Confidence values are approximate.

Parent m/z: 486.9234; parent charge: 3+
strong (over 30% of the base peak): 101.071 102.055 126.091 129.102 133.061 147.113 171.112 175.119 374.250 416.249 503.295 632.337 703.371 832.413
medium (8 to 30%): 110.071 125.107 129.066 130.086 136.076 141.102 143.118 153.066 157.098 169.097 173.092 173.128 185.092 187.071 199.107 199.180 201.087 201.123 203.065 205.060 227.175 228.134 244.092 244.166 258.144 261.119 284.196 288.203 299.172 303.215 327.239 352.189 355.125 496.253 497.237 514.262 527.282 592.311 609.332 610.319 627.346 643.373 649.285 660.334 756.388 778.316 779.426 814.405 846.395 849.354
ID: (ac)-KQQSLEAEEAKR
Estimated probability: 80%
Precursor neutral mass: 1457.748 Da
Labelled peaks:
m/z 101.071: Q immonium
m/z 102.055: E immonium
m/z 143.118: a1
m/z 171.112: b1
m/z 173.092: int(EA-CO)
m/z 173.128: int(SL-CO)
m/z 175.119: y1
m/z 201.087: int(EA)
m/z 201.123: int(SL)
m/z 299.172: b2
m/z 303.215: y2
m/z 352.189: y6++
m/z 374.250: y3
m/z 496.253: b4-H2O
m/z 497.237: b4-NH3
m/z 503.295: y4
m/z 514.262: b4
m/z 609.332: b5-H2O
m/z 610.319: b5-NH3
m/z 627.346: b5
m/z 632.337: y5
m/z 703.371: y6
m/z 756.388: b6
m/z 814.405: y7-H2O
m/z 832.413: y7

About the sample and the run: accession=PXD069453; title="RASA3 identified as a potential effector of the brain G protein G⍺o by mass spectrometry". This one is from Mus musculus. The proteins were cleaved with trypsin. Tandem mass spectra were obtained on Q Exactive Plus.